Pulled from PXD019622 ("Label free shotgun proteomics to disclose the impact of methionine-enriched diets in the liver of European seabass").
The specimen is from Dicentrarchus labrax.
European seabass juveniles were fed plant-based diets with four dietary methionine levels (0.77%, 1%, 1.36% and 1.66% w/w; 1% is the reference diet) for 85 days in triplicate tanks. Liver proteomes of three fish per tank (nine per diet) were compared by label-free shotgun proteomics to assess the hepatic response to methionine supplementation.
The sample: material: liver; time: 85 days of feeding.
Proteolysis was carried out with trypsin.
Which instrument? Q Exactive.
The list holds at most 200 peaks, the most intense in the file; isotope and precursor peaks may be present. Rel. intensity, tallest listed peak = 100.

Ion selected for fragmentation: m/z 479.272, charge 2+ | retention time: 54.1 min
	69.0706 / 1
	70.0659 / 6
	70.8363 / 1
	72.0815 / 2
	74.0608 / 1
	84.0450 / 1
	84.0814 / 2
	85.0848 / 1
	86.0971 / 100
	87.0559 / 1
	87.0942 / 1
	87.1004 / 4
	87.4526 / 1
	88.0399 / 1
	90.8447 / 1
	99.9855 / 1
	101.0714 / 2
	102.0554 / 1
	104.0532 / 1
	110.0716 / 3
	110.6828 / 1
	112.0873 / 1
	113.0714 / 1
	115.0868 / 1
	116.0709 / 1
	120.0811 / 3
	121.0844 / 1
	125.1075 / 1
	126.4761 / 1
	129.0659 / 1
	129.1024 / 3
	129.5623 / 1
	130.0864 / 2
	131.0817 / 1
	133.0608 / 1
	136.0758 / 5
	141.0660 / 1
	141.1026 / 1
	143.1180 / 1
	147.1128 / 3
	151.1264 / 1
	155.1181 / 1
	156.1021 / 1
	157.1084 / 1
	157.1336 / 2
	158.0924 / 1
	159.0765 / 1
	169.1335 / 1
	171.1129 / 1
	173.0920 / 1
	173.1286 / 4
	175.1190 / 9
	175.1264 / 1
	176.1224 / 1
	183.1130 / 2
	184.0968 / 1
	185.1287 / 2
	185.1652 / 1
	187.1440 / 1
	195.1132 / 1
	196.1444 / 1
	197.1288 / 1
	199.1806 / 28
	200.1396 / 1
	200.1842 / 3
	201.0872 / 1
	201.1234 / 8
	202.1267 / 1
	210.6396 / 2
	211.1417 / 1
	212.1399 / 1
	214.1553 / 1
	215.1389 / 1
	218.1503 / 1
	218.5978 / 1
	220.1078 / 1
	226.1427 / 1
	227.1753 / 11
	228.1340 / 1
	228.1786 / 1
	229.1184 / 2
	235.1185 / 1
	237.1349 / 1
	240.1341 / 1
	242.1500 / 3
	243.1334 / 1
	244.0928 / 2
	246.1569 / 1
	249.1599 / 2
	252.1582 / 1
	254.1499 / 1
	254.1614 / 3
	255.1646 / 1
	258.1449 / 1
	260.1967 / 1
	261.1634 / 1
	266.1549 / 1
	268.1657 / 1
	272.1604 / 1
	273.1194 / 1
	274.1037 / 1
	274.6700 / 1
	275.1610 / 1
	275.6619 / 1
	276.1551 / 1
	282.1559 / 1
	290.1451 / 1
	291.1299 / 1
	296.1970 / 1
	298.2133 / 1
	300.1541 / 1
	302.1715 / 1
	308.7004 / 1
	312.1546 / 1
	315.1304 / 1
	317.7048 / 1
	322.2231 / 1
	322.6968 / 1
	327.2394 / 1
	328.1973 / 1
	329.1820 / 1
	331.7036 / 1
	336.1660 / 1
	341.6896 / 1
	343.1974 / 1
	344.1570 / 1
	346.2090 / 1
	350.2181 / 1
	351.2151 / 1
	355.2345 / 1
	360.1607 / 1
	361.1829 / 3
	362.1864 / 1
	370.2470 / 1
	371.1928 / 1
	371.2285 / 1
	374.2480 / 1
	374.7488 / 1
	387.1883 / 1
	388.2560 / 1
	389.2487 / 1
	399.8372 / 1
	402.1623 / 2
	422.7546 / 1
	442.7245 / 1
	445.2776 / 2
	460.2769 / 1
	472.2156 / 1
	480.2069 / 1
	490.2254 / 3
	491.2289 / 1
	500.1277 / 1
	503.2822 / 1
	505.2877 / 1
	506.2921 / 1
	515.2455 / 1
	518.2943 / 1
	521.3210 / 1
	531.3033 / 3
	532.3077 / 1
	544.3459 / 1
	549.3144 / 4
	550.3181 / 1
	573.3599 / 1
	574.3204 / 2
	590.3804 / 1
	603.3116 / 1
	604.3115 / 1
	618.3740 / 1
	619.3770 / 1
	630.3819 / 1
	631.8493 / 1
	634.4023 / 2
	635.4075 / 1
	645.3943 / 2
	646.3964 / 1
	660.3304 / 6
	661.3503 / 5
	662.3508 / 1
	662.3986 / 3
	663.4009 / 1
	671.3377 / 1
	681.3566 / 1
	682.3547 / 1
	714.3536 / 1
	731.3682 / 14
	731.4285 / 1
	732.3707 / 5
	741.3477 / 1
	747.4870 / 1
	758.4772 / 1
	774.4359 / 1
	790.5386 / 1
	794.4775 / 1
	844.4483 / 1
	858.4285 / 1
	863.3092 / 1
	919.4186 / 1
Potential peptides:
1. LLAGLEADR, 99%
Calculated mass: 956.5291 Da; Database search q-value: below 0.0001; Protein: selenide, water dikinase (A0A8C4E5E9); Position in protein: 50-58; Protein's organism: Dicentrarchus labrax; Measured neutral mass: 956.529 Da; Order taken from the database: none
Fragment matches: imm. E-H2O = 84.0450, imm. L/I = 86.0971, imm. L/I isotope = 87.1004, imm. D = 88.0399, internal-AG-CO = 101.0714, imm. E = 102.0554, imm. R-NH3 = 112.0873, internal-AG = 129.0659, internal-GL-CO = 143.1180, y(1)-H2O = 157.1084, internal-LA-CO = 157.1336, y(1)-NH3 = 158.0924, internal-GL = 171.1129, internal-EA-CO = 173.0920, y(1) = 175.1190, y(1) isotope = 176.1224, internal-LA = 185.1287, a(2) = 199.1806, a(2) isotope = 200.1842, internal-EA = 201.0872, internal-LE-CO = 215.1389, b(2) = 227.1753, b(2) isotope = 228.1786, internal-LAG = 242.1500, internal-LE = 243.1334, y(2)-NH3 = 273.1194, y(2) = 290.1451, b(3) = 298.2133, internal-GLE = 300.1541, a(4) = 327.2394, y(3)-NH3 = 344.1570, b(4) = 355.2345, y(3) = 361.1829, y(3) isotope = 362.1864, internal-AGLE = 371.1928, y(4)-H2O = 472.2156, y(4) = 490.2254, y(4) isotope = 491.2289, y(5) = 603.3116, y(5) isotope = 604.3115, y(6) = 660.3304, y(7) = 731.3682, y(7) isotope = 732.3707, y(8) = 844.4483